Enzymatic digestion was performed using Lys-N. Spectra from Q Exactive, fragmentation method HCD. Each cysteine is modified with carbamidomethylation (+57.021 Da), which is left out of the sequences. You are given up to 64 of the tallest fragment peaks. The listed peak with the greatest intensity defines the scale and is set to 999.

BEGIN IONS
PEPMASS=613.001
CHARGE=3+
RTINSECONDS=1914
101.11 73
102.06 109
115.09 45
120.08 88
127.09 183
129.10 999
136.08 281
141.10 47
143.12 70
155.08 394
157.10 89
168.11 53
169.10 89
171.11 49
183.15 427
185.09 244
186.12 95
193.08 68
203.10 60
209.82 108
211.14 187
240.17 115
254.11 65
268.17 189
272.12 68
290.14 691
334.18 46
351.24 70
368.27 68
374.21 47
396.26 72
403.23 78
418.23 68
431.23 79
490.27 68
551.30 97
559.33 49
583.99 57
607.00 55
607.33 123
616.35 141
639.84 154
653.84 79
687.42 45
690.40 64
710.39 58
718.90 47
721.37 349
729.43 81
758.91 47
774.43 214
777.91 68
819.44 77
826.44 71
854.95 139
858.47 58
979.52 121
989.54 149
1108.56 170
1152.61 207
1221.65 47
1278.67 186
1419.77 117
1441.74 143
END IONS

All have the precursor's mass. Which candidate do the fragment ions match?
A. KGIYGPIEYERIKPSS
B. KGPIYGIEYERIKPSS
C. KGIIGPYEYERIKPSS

B.

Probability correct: 99%
Explained peaks: y3 at 290.14; int PI-CO at 183.15; int GP at 155.08; y12++ at 721.37; imm Y at 136.08; int PS at 185.09; b13++ at 774.43; int GPI at 268.17; int PI at 211.14; y11 at 1278.67; int GP-CO at 127.09; y9 at 1108.56; y11++ at 639.84; y12 at 1441.74; b6 at 616.35; y15++ at 854.95; p-NH3+++ at 607.33; y8 at 979.52; b12 at 1419.77; imm E at 102.06; y14+++ at 551.30; b2 at 186.12; b2-NH3 at 169.10; int PS-CO at 157.10; b7 at 729.43; b11++ at 653.84; int GPIY at 431.23; a1 at 101.11; b4 at 396.26; y14++ at 826.44; int GI-CO at 143.12; y3-H2O at 272.12; y4 at 418.23; y13++ at 777.91; y2 at 193.08; y8++ at 490.27; a4 at 368.27; b12++ at 710.39; b8 at 858.47; p-H2O+++ at 607.00; b2-H2O at 168.11; b5 at 559.33; int GI at 171.11; int PIY at 374.21; y10 at 1221.65; int IYG at 334.18; y6 at 687.42